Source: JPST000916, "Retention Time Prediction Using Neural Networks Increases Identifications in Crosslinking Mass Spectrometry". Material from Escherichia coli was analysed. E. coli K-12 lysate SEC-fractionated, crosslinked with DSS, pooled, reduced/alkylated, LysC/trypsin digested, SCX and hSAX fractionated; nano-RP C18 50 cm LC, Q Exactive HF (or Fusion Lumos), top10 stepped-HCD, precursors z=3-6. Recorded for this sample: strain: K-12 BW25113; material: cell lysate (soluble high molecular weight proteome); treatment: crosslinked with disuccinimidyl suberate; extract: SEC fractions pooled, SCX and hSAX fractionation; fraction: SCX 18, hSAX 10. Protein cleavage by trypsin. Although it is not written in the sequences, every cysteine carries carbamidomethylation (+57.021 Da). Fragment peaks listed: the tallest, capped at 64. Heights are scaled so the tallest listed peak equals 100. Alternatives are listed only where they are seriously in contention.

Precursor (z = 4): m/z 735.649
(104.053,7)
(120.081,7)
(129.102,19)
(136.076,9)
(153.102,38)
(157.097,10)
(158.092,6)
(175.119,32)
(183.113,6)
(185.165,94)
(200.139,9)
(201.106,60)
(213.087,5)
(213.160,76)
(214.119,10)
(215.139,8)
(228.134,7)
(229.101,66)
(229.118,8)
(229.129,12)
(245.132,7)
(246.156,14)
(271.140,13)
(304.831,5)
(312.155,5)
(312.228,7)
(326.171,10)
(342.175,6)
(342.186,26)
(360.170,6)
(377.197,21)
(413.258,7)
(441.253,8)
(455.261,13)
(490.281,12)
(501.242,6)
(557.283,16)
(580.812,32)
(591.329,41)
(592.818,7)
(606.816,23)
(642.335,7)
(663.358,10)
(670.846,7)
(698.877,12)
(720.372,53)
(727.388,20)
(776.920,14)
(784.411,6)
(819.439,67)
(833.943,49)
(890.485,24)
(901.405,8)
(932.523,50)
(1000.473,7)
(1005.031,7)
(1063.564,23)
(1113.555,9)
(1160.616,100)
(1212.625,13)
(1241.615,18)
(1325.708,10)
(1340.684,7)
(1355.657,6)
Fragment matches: y1 = 175.119, y2 = 246.156, y3 = 377.197, y4 = 490.281, y5 = 591.329, y6 = 720.372, y7 = 819.439, y8 = 932.523, y9 = 1063.564, y10 = 1160.616, y10(2+) = 580.812, b2 = 213.160, b3 = 312.228, b9 = 1113.555, b9(2+) = 557.283, b10 = 1212.625, b10(2+) = 606.816, b11 = 1325.708, b11(2+) = 663.358, b12(2+) = 698.877, b13(2+) = 727.388, b14(2+) = 776.920, b15(2+) = 833.943, b16(2+) = 890.485, y1-NH3 = 158.092, y2-NH3 = 229.129, y3-NH3 = 360.170, a2 = 185.165, int. GV-CO = 129.102, int. GV = 157.097, int. NI-CO = 200.139, int. PM-CO = 201.106, int. VN = 214.119, int. TL = 215.139, int. NI = 228.134, int. PM = 229.101, int. EV = 229.118, int. ML = 245.132, int. GVN = 271.140, int. AGVN = 342.175, int. IPM = 342.186, int. PMLV = 441.253, immonium M = 104.053, immonium Y = 136.076
Interpretation: IVVDKEHYEVIAGVNIPMLVETLMAR [very high]
Modified residues: none; Chemical formula: C132H219N33O38S2; Calculated monoisotopic mass: 2938.5660 Da; Share of listed intensity explained: 86%; Species: Escherichia coli; Residues the ladder does not order: I1-V2, D4-E9